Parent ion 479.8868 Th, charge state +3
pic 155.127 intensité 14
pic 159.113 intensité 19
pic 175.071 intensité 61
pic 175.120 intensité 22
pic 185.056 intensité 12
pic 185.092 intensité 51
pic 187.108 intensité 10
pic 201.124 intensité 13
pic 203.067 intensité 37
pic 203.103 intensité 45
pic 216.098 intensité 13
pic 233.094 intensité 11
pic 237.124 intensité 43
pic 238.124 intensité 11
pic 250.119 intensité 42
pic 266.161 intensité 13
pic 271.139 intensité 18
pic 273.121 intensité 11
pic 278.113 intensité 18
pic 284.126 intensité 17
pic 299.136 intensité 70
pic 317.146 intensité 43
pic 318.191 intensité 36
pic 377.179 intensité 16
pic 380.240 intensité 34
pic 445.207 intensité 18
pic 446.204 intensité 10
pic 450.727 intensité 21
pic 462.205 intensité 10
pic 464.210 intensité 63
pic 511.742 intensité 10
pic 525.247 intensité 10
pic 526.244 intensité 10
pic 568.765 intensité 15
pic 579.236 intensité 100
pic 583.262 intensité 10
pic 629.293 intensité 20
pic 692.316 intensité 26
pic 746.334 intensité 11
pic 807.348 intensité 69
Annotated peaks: 175.12 -> y1, 377.18 -> y3, 464.21 -> y4, 579.24 -> y5, 692.32 -> y6, 807.35 -> y7, 525.25 -> y8²⁺, 568.77 -> y9²⁺, 203.07 -> b2, 746.33 -> b6, 273.12 -> y2-NH3, 446.20 -> y4-H2O, 185.06 -> b2-H2O, 284.13 -> b3-H2O, 175.07 -> a2, 159.11 -> int SV-CO, 187.11 -> int SV, 445.21 -> int SK[GG]D
Match: DSVSK[GG]DIDSSDR, very high, 99%
Modified residues: a diglycine remnant of ubiquitin on K5
Elemental formula: C55H92N18O27
Theoretical neutral mass: 1436.6379 Da
Precursor error: +0.4 ppm
Intensity explained: 49%
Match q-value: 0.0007
Protein: E3 ubiquitin-protein ligase RNF168 (RNF168, Q8IYW5)
Species: Homo sapiens
Precursor neutral mass: 1436.639 Da
Order taken from the database: D1-S2, S10-D11

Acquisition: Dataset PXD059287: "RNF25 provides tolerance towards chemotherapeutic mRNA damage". The sample derives from Homo sapiens. Enzyme used for proteolysis: trypsin. The instrument was Q Exactive Plus, and the fragmentation method was HCD.